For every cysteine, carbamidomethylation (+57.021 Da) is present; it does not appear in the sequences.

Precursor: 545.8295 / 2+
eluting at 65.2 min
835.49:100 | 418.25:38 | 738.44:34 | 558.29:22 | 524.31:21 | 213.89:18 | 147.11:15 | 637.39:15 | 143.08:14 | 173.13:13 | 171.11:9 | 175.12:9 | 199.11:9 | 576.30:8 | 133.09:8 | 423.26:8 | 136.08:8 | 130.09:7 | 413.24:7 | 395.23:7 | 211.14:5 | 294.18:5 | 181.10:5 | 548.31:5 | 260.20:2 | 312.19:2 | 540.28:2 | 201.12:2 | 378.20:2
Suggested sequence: AAIPTITYLK [very strong]
Modifications: none
Elemental formula: C52H87N11O14
Theoretical neutral mass: 1089.6434 Da
Error: +1.0 ppm
Matched intensity: 79%
Bonds covered: 8 of 9
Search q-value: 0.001
What each peak is:
835.49:100 <y(7)> | 418.25:38 <y(7) 2+> | 738.44:34 <y(6)> | 558.29:22 <?> | 524.31:21 <y(4)> | 213.89:18 <?> | 147.11:15 <y(1)> | 637.39:15 <y(5)> | 143.08:14 <b(2)> | 173.13:13 <?> | 171.11:9 <internal PT-CO> | 175.12:9 <?> | 199.11:9 <internal PT> | 576.30:8 <internal PTITY> | 133.09:8 <?> | 423.26:8 <y(3)> | 136.08:8 <Imm-Y> | 130.09:7 <y(1)-NH3> | 413.24:7 <internal PTIT> | 395.23:7 <?> | 211.14:5 <internal IP> | 294.18:5 <internal IPT-H2O> | 181.10:5 <internal PT-H2O> | 548.31:5 <?> | 260.20:2 <y(2)> | 312.19:2 <internal IPT> | 540.28:2 <?> | 201.12:2 <?> | 378.20:2 <internal ITY>

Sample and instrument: Recorded for this sample: organism: Homo sapiens (ancient); material: dental calculus; extract: demineralized, SP3 protein extraction. Enzymatic digestion was performed using trypsin. For these measurements the instrument was Q Exactive.